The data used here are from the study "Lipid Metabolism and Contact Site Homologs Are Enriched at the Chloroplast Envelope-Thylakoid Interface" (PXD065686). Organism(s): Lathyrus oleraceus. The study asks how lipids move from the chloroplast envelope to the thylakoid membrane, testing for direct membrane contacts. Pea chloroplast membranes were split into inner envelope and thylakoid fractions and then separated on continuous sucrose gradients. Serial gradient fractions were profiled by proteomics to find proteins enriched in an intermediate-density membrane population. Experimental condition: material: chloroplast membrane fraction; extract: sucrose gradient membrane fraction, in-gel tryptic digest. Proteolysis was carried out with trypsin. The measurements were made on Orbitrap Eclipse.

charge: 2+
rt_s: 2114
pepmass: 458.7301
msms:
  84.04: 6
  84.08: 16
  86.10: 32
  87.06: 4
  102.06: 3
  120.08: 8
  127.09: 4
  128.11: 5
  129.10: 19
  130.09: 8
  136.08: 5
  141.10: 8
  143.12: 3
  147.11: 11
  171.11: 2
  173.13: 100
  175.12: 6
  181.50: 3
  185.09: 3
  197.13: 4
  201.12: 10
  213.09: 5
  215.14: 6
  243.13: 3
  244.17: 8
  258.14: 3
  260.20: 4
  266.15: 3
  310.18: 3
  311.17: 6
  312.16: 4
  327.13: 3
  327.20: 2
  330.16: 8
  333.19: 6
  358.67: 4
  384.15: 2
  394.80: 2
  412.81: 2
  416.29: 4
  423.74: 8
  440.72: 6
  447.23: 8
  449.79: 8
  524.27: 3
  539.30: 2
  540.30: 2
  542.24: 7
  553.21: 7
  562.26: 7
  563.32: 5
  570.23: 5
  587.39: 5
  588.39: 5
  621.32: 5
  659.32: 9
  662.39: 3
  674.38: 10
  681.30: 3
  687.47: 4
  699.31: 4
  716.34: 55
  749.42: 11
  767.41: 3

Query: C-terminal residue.
Lysine (K).

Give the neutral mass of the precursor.
A neutral mass of 915.446 Da follows from (m/z − 1.00728) × 2.

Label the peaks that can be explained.
y1+ +K 147.11
y2+ +W 333.19
y3+ +N 447.23
y4+ +D 562.26
y5+ +P 659.32
y5++ 330.16
y6+ +G 716.34
y6++ 358.67
b2+ +SL 201.12
b3+ +G 258.14
y1-H2O+ 129.10
y1-NH3+ 130.09
y6-NH3+ 699.31
a2+ 173.13
internal LG-CO 143.12
internal LG 171.11
internal PD-CO 185.09
internal PD 213.09
internal PDN 327.13
internal GPDN 384.15
immonium K-NH3 84.08
immonium L/I 86.10
immonium N 87.06

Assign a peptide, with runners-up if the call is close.
  SLGPDNWK 0.99

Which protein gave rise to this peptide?
Membrane protein YjcL (KIW84_012683, A0A9D5GX39, Pisum sativum), residues 197 to 204.

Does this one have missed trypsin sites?
None were missed.

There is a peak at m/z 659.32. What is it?
The annotation at m/z 659.32 is y5+, which stands for the last 5 residues (PDNWK), charge 1+.

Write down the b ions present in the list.
b2 and b3.